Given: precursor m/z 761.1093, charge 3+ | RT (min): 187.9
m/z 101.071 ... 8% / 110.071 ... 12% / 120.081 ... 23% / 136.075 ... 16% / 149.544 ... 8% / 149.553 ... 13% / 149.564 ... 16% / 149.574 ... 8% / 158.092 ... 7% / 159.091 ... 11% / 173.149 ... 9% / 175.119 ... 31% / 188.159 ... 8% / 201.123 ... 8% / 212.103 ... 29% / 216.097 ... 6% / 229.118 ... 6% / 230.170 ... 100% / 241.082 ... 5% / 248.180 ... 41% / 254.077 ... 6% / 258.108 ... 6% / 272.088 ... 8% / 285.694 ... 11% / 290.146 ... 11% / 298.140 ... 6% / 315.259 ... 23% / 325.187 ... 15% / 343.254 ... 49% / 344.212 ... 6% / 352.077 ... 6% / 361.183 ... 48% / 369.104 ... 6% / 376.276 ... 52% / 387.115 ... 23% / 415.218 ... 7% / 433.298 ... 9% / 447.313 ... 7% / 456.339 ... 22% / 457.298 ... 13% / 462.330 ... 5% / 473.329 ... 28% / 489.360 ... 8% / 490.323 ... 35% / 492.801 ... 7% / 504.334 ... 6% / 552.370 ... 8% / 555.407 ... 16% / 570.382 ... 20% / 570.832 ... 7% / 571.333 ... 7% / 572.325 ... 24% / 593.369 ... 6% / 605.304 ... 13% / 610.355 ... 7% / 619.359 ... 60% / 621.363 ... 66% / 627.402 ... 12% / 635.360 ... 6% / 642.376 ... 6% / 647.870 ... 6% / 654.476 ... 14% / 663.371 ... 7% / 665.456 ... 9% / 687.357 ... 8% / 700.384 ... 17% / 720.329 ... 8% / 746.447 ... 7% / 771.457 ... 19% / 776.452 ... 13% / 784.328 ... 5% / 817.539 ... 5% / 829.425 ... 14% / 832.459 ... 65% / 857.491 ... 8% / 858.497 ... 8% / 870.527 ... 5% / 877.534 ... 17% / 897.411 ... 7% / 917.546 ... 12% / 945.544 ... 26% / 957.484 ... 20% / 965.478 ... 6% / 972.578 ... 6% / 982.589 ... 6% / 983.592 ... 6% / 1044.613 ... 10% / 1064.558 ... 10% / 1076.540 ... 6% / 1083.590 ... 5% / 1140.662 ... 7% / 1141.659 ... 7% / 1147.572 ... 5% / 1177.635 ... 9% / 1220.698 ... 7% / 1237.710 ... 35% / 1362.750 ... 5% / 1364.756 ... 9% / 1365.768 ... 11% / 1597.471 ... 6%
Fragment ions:
175.119	y1 +R
361.183	y3 +GE
1140.662	y8
570.832	y8 2+
1237.710	y9 +P
619.359	y9 2+
343.254	b1 +(tmt)-L
490.323	b2 +F
621.363	b3 +M
832.459	b5 +PN
945.544	b6 +L
1044.613	b7 +V
1141.659	b8 +P
158.092	y1-NH3
610.355	y9-H2O 2+
1220.698	b9-H2O
315.259	a1
462.330	a2
593.369	a3
917.546	a6
325.187	int(PNL)
552.370	int(PPK(tmt))
665.456	int(PPK(tmt)I)
877.534	int(PPK(tmt)IPD)
120.081	immonium F
230.170	cleaved tag
571.333	y8 2+ M+1
Best hit: (tmt)-LFMPNLVPPK(tmt)IPDGER
Assignment confidence: 0.99
Other candidates: -
Mods: a TMT 6/10/11-plex tag on the N-terminus and a TMT 6/10/11-plex tag on K10; Formula: C100[13C]8H175N23[15N]2O26S; Calculated mass: 2280.3070 Da; Share of listed intensity explained: 46%; Taxon: Sus scrofa; Observed mass: 2280.306 Da; Stretches of unproven order: P4-N5, P9-D13, G14-E15

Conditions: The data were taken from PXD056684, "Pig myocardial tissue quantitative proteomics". Species sampled: Sus scrofa domesticus. The sample: strain: Large White; material: myocardial tissue. The proteins were cleaved with trypsin. Precursors were fragmented using HCD; instrument: Orbitrap Fusion.